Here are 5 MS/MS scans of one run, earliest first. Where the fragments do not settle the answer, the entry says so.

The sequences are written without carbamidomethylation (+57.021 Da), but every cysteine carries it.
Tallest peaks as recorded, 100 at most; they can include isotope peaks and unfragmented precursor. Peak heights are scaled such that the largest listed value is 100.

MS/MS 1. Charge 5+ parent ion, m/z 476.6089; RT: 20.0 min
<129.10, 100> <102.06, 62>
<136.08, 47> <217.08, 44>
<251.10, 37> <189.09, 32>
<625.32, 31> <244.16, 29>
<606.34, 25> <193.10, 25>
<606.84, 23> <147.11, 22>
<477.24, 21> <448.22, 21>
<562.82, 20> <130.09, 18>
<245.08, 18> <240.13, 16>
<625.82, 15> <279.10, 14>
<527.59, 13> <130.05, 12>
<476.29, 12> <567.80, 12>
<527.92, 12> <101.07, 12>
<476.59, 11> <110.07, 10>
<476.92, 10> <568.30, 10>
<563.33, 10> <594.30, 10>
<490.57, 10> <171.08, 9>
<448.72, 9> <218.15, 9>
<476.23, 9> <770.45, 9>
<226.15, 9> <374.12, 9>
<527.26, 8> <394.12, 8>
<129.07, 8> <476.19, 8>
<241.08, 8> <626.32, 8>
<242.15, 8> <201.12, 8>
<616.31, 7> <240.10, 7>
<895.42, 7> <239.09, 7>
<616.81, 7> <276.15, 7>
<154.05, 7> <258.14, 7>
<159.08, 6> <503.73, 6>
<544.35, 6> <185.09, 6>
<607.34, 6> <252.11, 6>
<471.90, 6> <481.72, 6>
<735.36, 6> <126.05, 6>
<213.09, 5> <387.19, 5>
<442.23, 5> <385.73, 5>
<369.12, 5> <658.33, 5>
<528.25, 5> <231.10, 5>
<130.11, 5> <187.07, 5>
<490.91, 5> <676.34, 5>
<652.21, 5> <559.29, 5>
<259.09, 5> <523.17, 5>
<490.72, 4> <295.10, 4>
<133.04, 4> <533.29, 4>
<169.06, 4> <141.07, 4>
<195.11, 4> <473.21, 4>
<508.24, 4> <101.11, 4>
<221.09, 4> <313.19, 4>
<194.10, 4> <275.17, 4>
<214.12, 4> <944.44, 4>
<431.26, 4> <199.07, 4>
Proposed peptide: DYDEEEQGYDSEKEKKEEK with an M+1 precursor (high)
Peak assignments: 147.11 (y1), 276.15 (y2), 533.29 (y4), 567.80 (y9++), 625.32 (y10++), 735.36 (y12++), 490.57 (y12+++), 279.10 (b2), 394.12 (b3), 523.17 (b4), 652.21 (b5), 129.10 (y1-H2O), 130.09 (y1-NH3), 258.14 (y2-H2O), 387.19 (y3-H2O), 559.29 (y9-NH3++), 616.31 (y10-H2O++), 251.10 (a2), 374.12 (int. DEE), 101.07 (Imm-Q), 101.11 (Imm-K), 102.06 (Imm-E), 136.08 (Imm-Y), 130.11 (y1-H2O isotope), 252.11 (a2 isotope), 490.91 (y12+++ isotope), 568.30 (y9++ isotope), 616.81 (y10-H2O++ isotope), 625.82 (y10++ isotope), 626.32 (y10++ 2nd isotope)

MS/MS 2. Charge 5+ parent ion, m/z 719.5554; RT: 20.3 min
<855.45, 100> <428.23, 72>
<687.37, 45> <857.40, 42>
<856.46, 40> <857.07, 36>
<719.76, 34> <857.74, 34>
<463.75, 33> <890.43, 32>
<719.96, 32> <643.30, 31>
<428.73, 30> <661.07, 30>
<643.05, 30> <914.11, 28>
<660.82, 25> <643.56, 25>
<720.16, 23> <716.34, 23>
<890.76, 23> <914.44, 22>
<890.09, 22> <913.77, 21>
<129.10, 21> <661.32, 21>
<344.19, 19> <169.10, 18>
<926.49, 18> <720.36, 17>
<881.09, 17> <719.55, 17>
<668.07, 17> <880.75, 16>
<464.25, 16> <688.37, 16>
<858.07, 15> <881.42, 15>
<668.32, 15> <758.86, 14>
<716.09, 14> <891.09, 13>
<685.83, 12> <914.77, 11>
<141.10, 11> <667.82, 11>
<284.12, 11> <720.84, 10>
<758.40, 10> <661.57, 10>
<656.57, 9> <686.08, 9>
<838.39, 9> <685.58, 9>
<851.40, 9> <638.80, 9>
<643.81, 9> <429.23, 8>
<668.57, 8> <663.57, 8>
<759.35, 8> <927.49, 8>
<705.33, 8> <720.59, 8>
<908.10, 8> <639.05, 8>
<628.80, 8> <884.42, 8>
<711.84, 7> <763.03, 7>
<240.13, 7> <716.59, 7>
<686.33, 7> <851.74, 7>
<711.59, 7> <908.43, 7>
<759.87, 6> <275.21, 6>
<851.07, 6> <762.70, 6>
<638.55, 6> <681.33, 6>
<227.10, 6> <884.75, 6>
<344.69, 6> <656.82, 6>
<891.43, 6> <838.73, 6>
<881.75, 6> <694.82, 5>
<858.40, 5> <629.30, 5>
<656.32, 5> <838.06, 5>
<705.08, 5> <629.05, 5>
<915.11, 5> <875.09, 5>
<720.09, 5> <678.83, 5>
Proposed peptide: ATEKENGDKSEAQKPSEKAEAGPEGVAPAPEGEKK (high)
Peak assignments: 275.21 (y2), 687.37 (y6), 344.19 (y6++), 758.40 (y7), 855.45 (y8), 428.23 (y8++), 926.49 (y9), 463.75 (y9++), 694.82 (b13++), 758.86 (b14++), 762.70 (b22+++), 838.06 (b24+++), 857.07 (b25+++), 890.09 (b26+++), 913.77 (b27+++), 129.10 (y1-H2O), 284.12 (b3-H2O), 719.55 (p^5), 141.10 (int. AP-CO), 169.10 (int. AP), 227.10 (int. PE), 240.13 (int. APA), 344.69 (y6++ isotope), 428.73 (y8++ isotope), 429.23 (y8++ 2nd isotope), 464.25 (y9++ isotope), 688.37 (y6 isotope), 719.76 (p^5 isotope), 719.96 (p^5 2nd isotope), 720.16 (p^5 3rd isotope), 763.03 (b22+++ isotope), 838.39 (b24+++ isotope), 838.73 (b24+++ 2nd isotope), 856.46 (y8 isotope), 857.40 (b25+++ isotope), 857.74 (b25+++ 2nd isotope), 858.07 (b25+++ 3rd isotope), 890.43 (b26+++ isotope), 890.76 (b26+++ 2nd isotope), 891.09 (b26+++ 3rd isotope), 914.11 (b27+++ isotope), 914.44 (b27+++ 2nd isotope), 914.77 (b27+++ 3rd isotope), 927.49 (y9 isotope)

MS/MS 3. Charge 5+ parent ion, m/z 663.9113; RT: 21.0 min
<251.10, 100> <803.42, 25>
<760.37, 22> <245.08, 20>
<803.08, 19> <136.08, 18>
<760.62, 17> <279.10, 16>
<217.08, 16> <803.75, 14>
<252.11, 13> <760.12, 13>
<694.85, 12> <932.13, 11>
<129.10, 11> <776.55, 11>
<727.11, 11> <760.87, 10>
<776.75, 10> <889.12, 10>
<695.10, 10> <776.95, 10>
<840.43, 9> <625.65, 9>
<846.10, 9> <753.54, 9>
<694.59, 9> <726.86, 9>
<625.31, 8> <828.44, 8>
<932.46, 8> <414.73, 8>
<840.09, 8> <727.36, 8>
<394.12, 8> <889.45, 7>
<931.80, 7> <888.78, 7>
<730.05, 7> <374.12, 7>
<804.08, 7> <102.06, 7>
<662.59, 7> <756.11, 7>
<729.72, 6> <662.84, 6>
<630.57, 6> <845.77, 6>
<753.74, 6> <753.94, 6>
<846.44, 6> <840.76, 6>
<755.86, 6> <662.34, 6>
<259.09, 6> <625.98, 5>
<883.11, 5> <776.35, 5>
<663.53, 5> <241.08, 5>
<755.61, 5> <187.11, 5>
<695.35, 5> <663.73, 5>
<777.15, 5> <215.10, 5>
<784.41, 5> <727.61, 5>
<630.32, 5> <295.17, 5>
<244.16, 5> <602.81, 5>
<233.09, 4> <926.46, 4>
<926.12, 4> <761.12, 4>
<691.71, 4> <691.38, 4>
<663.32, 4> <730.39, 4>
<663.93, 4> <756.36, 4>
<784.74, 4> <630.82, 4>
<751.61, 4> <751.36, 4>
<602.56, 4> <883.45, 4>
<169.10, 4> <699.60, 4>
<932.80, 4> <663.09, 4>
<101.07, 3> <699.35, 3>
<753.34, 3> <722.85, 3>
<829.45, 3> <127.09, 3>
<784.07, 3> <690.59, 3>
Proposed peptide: DYDEEEQGYDSEKEKKEEKKPIETGSPK (high)
Peak assignments: 244.16 (y2), 828.44 (y8), 414.73 (y8++), 691.38 (y18+++), 729.72 (y19+++), 784.07 (y20+++), 803.08 (y21+++), 845.77 (y22+++), 888.78 (y23+++), 931.80 (y24+++), 279.10 (b2), 394.12 (b3), 129.10 (y1-H2O), 251.10 (a2), 374.12 (int. DEE), 101.07 (Imm-Q), 102.06 (Imm-E), 136.08 (Imm-Y), 252.11 (a2 isotope), 691.71 (y18+++ isotope), 730.05 (y19+++ isotope), 730.39 (y19+++ 2nd isotope), 784.41 (y20+++ isotope), 784.74 (y20+++ 2nd isotope), 803.42 (y21+++ isotope), 803.75 (y21+++ 2nd isotope), 804.08 (y21+++ 3rd isotope), 829.45 (y8 isotope), 846.10 (y22+++ isotope), 846.44 (y22+++ 2nd isotope), 889.12 (y23+++ isotope), 889.45 (y23+++ 2nd isotope), 932.13 (y24+++ isotope), 932.46 (y24+++ 2nd isotope), 932.80 (y24+++ 3rd isotope)

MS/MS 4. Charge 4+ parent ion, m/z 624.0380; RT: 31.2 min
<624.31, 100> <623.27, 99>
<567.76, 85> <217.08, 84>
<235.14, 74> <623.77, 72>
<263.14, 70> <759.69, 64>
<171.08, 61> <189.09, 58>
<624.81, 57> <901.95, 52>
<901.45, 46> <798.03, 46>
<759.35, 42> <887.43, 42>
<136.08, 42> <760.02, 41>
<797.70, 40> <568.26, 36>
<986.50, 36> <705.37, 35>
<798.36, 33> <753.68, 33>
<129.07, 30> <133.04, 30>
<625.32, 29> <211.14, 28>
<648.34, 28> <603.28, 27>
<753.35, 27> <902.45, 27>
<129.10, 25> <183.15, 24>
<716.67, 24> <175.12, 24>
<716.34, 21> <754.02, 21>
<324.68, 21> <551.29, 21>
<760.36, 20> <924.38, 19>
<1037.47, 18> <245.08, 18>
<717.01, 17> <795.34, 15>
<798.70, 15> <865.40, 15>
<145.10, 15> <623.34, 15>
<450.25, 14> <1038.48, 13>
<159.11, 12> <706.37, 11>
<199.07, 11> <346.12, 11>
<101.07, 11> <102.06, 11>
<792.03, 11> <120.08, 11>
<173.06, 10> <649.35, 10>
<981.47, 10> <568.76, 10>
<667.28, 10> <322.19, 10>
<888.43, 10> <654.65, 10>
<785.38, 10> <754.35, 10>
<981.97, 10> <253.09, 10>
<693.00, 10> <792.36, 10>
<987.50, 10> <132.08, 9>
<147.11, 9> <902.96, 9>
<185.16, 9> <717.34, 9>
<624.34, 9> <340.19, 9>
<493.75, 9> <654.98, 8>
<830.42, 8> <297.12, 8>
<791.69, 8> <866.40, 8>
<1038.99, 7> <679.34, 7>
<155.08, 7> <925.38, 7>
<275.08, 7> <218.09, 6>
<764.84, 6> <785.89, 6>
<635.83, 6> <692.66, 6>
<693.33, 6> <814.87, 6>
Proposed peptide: TDEANCPTKRPEEVCGPTQFR with an M+1 precursor (high)
Peak assignments: 175.12 (y1), 322.19 (y2), 450.25 (y3), 551.29 (y4), 648.34 (y5), 324.68 (y5++), 705.37 (y6), 865.40 (y7), 901.45 (y15++), 981.47 (y16++), 654.65 (y16+++), 692.66 (y17+++), 716.34 (y18+++), 759.35 (y19+++), 797.70 (y20+++), 217.08 (b2), 346.12 (b3), 764.84 (b13++), 199.07 (b2-H2O), 189.09 (a2), 101.07 (Imm-Q), 102.06 (Imm-E), 120.08 (Imm-F), 133.04 (Imm-C(cam)), 218.09 (b2 isotope), 649.35 (y5 isotope), 654.98 (y16+++ isotope), 693.00 (y17+++ isotope), 693.33 (y17+++ 2nd isotope), 706.37 (y6 isotope), 716.67 (y18+++ isotope), 717.01 (y18+++ 2nd isotope), 717.34 (y18+++ 3rd isotope), 759.69 (y19+++ isotope), 760.02 (y19+++ 2nd isotope), 760.36 (y19+++ 3rd isotope), 798.03 (y20+++ isotope), 798.36 (y20+++ 2nd isotope), 798.70 (y20+++ 3rd isotope), 866.40 (y7 isotope), 901.95 (y15++ isotope), 902.45 (y15++ 2nd isotope), 902.96 (y15++ 3rd isotope), 981.97 (y16++ isotope)

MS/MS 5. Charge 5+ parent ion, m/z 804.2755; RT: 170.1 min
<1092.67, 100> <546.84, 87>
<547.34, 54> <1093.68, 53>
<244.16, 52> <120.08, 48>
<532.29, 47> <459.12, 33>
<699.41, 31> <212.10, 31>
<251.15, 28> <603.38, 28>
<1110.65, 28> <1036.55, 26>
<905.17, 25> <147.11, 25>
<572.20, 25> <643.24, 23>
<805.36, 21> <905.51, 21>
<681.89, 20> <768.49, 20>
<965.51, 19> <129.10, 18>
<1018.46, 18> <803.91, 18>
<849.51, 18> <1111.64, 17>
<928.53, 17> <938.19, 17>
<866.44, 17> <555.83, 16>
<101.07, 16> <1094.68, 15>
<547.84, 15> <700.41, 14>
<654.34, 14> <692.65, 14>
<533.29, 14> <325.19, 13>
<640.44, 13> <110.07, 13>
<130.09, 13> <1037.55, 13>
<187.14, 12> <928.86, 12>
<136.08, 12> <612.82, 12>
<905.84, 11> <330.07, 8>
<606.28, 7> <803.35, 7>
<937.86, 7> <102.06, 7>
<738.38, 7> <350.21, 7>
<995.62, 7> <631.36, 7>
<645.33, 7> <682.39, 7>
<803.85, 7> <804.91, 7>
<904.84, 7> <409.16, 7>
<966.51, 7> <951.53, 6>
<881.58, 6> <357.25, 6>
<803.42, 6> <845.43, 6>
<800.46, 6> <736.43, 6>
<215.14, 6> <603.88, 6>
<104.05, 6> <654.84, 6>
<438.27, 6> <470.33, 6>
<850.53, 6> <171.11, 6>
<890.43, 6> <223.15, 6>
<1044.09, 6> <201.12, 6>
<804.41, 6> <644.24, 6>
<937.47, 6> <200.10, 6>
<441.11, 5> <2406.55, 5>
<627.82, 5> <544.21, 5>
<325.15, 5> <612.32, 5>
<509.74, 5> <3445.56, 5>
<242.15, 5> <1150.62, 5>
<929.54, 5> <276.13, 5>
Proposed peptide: HLQLAIRNDEELNKLLGKVTIAQGGVLPNIQAVLLPK with an M+1 precursor (low) or HLQLAIRNDEELN[+0.9840]KLLGKVTIAQGGVLPNIQAVLLPK (very low) or HLQLAIRN[+0.9840]DEELNKLLGKVTIAQGGVLPNIQAVLLPK (very low) or HLQ[+0.9840]LAIRNDEELNKLLGKVTIAQGGVLPNIQAVLLPK (very low)
Peak assignments, taking the likeliest candidate: 147.11 (y1), 244.16 (y2), 357.25 (y3), 470.33 (y4), 640.44 (y6), 768.49 (y7), 881.58 (y8), 995.62 (y9), 1092.67 (y10), 546.84 (y10++), 603.38 (y11++), 251.15 (b2), 800.46 (b21+++), 904.84 (b25+++), 937.86 (b26+++), 129.10 (y1-H2O), 130.09 (y1-NH3), 223.15 (a2), 325.19 (int. LPN), 438.27 (int. LPNI), 101.07 (Imm-Q), 102.06 (Imm-E), 110.07 (Imm-H), 547.34 (y10++ isotope), 547.84 (y10++ 2nd isotope), 603.88 (y11++ isotope), 905.17 (b25+++ isotope), 905.51 (b25+++ 2nd isotope), 905.84 (b25+++ 3rd isotope), 938.19 (b26+++ isotope), 1093.68 (y10 isotope), 1094.68 (y10 2nd isotope)

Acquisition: The material is from Homo sapiens. Sample conditions: method: strong cation exchange fractionation; extract: strong cation exchange peptide fraction; fraction: SCX fraction 4. For digestion, trypsin was used. The experiment used HCD for fragmentation.